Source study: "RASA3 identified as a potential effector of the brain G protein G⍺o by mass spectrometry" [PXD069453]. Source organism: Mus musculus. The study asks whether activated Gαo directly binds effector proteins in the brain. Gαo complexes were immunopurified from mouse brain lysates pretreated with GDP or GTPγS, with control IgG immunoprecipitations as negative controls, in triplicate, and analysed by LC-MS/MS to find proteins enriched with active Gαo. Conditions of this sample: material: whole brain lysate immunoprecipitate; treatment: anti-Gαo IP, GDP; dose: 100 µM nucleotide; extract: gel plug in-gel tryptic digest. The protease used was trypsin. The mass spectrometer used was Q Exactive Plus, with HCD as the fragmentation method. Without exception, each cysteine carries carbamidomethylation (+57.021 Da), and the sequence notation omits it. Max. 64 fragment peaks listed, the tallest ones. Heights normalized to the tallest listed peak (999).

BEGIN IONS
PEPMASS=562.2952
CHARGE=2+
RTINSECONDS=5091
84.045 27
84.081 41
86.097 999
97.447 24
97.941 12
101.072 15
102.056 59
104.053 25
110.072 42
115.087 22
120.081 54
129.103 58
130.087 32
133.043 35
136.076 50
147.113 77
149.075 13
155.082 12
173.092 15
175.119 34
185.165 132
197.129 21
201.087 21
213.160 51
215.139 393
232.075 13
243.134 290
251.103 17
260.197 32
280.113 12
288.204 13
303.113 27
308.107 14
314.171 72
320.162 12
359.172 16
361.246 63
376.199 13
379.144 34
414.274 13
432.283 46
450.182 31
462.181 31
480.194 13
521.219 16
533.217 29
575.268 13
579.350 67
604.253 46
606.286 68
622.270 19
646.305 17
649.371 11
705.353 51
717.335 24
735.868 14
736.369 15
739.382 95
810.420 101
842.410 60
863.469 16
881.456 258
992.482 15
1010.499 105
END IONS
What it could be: {"IEAACFATIK": 0.99}
PTMs: only the fixed ones; Chemical formula: C50H82N12O15S; Error: +1.3 ppm; Cleavages seen: 9 of 9; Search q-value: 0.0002; Source protein: Isocitrate dehydrogenase [NAD] subunit alpha, mitochondrial (Idh3a, Q9D6R2); Species: Mus musculus; Measured neutral mass: 1122.576 Da; Stretches of unproven order: none
Identified fragments: 86.10 Imm-L/I; 215.14 a2; 243.13 b2; 881.46 y8; 1010.50 y9; 810.42 y7; 739.38 y6; 147.11 y1; 314.17 b3; 579.35 y5; 361.25 y3; 102.06 Imm-E; 129.10 y1-H2O; 120.08 Imm-F; 432.28 y4; 84.08 Imm-K-NH3; 133.04 Imm-C(cam); 379.14 ACF internal; 260.20 y2; 130.09 y1-NH3; 450.18 AACF internal; 303.11 AAC internal; 84.05 Imm-E-H2O; 201.09 EA internal; 173.09 AT internal; 992.48 y9-H2O; 308.11 CF internal; 480.19 CFAT internal; 232.08 AC internal; 414.27 y4-H2O; 155.08 AT-H2O internal; 320.16 FAT internal; 280.11 CF-CO internal